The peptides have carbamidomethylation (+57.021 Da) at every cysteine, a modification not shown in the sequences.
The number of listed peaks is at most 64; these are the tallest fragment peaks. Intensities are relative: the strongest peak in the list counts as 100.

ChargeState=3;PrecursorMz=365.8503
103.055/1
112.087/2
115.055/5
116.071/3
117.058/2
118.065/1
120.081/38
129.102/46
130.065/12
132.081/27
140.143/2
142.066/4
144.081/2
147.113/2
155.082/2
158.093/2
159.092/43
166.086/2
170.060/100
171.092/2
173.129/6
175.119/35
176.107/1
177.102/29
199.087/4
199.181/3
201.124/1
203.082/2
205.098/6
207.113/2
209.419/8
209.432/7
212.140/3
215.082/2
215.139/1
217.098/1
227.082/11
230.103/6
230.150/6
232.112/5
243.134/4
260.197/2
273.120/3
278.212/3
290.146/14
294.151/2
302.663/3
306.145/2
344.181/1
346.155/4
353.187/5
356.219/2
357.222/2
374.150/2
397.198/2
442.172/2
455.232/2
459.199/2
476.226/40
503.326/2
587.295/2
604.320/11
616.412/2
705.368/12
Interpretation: WGFTKWDR
P(correct): 99%
Chemical formula: C53H70N14O12
Calculated monoisotopic mass: 1094.5298 Da
Mass error: -0.6 ppm
Matched intensity: 40%
Backbone bonds with an ion: 6 of 7
Precursor neutral mass: 1094.529 Da
Residues the ladder does not order: G2-F3
Peak labels: 175.119 y1 | 290.146 y2 | 476.226 y3 | 604.320 y4 | 302.663 y4^2 | 705.368 y5 | 353.187 y5^2 | 455.232 y7^2 | 158.093 y1-17 | 273.120 y2-17 | 459.199 y3-17 | 230.103 y3-17^2 | 587.295 y4-17 | 294.151 y4-17^2 | 344.181 y5-18^2 | 306.145 internal GFT | 112.087 R-17 immonium | 120.081 F immonium | 159.092 W immonium

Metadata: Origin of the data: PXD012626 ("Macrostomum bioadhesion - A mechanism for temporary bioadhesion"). The sample analysed here came from Macrostomum lignano. Experimental condition: strain: DV1. enzyme=trypsin. The fragmentation method was HCD, and the measurements were made on Q Exactive.